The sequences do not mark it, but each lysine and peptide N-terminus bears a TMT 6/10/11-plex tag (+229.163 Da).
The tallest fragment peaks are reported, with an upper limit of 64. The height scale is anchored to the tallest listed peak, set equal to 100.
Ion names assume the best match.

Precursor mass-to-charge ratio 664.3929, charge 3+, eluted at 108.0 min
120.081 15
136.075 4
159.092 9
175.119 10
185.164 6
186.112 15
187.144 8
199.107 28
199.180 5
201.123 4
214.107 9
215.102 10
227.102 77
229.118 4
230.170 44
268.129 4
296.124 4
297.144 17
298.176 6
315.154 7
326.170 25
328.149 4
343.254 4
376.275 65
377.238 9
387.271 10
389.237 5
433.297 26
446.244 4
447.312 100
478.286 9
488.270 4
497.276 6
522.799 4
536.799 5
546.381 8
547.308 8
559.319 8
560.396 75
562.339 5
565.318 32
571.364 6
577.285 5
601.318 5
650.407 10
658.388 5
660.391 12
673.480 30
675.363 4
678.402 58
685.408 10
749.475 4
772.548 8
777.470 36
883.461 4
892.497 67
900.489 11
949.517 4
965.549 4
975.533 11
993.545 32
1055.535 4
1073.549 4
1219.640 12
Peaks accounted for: y1 (376.275), y2 (447.312), y3 (560.396), y4 (673.480), y5 (772.548), b1 (377.238), b2 (478.286), b3 (565.318), b4 (678.402), b5 (777.470), b6 (892.497), b7 (993.545), b9 (1219.640), b3-H2O (547.308), b4-H2O (660.391), b7-H2O (975.533), a4 (650.407), a5 (749.475), a7 (965.549), precursor-H2O+++ (658.388), internal TP (199.107), internal SI (201.123), internal VD (215.102), internal PE (227.102), internal EV (229.118), internal PEV (326.170), internal TPE (328.149), immonium F (120.081), cleaved tag (230.170)
Proposed peptide: FTSIVDTPEVILAK
Confidence: confident, 99%
Calculated monoisotopic mass: 1990.1756 Da; Precursor mass error: -9.4 ppm; Bond coverage: 12 of 13; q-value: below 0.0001; Source protein: Nebulin (NEB, F6U1P4); Order not shown by the fragments: P8-E9
Probably mixed in: LLDNWDSLGTTLGK, 3+, precursor 664.37. Ions: y2 (433.297), y3 (546.381), b3 (571.364), b4 (685.408), b7 (1073.549)

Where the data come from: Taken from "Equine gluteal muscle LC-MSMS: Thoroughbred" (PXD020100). Source species: Equus caballus. The study asks which muscle proteins and pathways underlie susceptibility to recurrent exertional rhabdomyolysis in Thoroughbred racehorses. Gluteus medius biopsies from race-trained mares taken after exercise were compared between healthy controls and RER-susceptible horses (between episodes) by TMT-labelled quantitative proteomics; dantrolene-treated susceptible horses were studied by RNA-seq. The single deposited run is a merged TMT11 multiplex containing all samples. Sample conditions: strain: Thoroughbred; material: gluteus medius muscle; mixed groups: 5 RER-susceptible and 5 control horses in one TMT11 multiplex. The enzyme used for digestion was trypsin. The instrument in this experiment was Q Exactive HF.